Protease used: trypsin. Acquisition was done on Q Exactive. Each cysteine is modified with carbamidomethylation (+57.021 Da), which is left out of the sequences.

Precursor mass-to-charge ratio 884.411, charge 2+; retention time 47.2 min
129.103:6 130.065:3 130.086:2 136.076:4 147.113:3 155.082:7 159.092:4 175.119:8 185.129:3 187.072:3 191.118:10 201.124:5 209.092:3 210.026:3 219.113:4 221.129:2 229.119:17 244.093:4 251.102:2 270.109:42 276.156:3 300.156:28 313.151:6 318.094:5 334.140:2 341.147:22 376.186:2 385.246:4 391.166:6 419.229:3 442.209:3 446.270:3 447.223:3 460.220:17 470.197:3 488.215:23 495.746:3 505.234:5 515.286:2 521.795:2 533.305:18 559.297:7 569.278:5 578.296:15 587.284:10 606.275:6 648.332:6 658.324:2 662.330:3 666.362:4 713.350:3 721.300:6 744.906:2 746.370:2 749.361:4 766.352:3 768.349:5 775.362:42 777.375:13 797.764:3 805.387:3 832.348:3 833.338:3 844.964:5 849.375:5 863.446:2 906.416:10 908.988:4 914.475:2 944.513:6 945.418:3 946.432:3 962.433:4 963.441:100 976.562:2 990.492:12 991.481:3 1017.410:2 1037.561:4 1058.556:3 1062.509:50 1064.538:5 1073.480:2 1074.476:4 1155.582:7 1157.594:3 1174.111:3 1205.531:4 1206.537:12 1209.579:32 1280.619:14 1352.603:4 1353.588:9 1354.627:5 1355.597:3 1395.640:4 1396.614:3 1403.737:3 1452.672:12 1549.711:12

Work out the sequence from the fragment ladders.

Neutral mass 1766.807 Da (precursor m/z 884.411, 2+).

With water plus a proton (19.018) as the starting point, the y ladder from the C-terminus reads:
y1 175.119: +156.101 = R
y? 446.270: +271.151 = an open gap
y? 533.305: +87.035 = S
y? 648.332: +115.027 = D
y? 777.375: +129.043 = E
y? 906.416: +129.041 = E
y? 963.441: +57.025 = G
y? 1062.509: +99.068 = V
y? 1209.579: +147.070 = F
y? 1280.619: +71.040 = A
y? 1395.640: +115.021 = D
y? 1452.672: +57.032 = G
y? 1549.711: +97.039 = P
What is left from the last y ion to MH+: 218.10 = a gap consistent with A + F

The b-ion series, read from the N-terminus, with a start of 1.007 (one proton):
b2 219.113: +218.106 = a gap consistent with A + F
b? 488.215: +269.102 = an open gap
b? 805.387: +317.172 = an open gap

Combined: [gap 218.106]PGDAFVGEEDS[gap 271.151]R. These steps give only the mass of each gap.

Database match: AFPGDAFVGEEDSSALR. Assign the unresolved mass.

218.106: AF, 218.106 by calculation
271.151: SAL, 271.153 by calculation
The peptide's calculated mass is 1766.811 Da.

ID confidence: 0.99
Fragment matches: y1 at 175.119; y4 at 446.270; y5 at 533.305; y6 at 648.332; y7 at 777.375; y8 at 906.416; y9 at 963.441; y10 at 1062.509; y11 at 1209.579; y12 at 1280.619; y13 at 1395.640; y14 at 1452.672; y15 at 1549.711; y15 2+ at 775.362; b2 at 219.113; b5 at 488.215; b8 at 805.387; y15-H2O 2+ at 766.352; a2 at 191.118; a5 at 460.220; PG internal at 155.082; AL internal at 185.129; DA internal at 187.072; GDA internal at 244.093; PGD internal at 270.109; DAF internal at 334.140; PGDA internal at 341.147; PGDAFV internal at 587.284
Probably mixed in: LDALFDQLQDTNDEK [z=2] - y1 at 147.113; b2 at 229.119; y2 at 276.156; b3 at 300.156; y5 at 606.275; y6 at 721.300; y10 at 1205.531; y11 at 1352.603